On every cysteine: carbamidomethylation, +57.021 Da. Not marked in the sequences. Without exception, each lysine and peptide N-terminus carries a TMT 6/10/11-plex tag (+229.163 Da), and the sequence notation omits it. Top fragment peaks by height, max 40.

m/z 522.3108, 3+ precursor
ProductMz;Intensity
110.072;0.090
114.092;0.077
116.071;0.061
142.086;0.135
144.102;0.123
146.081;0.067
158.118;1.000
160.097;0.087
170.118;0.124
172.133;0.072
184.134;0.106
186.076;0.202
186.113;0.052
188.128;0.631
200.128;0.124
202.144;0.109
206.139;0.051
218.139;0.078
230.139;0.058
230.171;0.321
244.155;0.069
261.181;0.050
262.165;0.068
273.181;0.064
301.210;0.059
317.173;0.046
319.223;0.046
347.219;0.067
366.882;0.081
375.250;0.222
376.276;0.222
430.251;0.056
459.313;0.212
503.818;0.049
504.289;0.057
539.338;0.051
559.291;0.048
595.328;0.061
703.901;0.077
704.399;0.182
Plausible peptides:
1) AEEASKDK (90%)
Mods: only the fixed ones
Molecular formula: C59[13C]12H120N13[15N]3O22
Error: +1.8 ppm
Share of listed intensity explained: 15%
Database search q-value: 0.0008
Protein match: A-kinase anchor protein 12 (Akap12, Q9WTQ5)
Location: 700-707
Neutral mass: 1563.911 Da
Residues the ladder does not order: A4-D7
Annotation: 376.276 is y_1; 503.818 is y_5++; 301.210 is b_1; 430.251 is b_2; 559.291 is b_3; 595.328 is b_7++; 230.171 is whole tag

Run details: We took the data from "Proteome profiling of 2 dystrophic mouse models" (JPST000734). Organism of origin: Mus musculus. Sample conditions: strain: C57BL/6 background; material: tibialis anterior muscle; health: mixed: healthy and Duchenne muscular dystrophy models; time: 16 weeks of age; multiplexed genotypes: wild type, mdx, mdx52 (3 mice each); fraction: IEF fraction 59. The proteins underwent trypsin digestion. The spectra come from Q Exactive, and fragmentation was by HCD.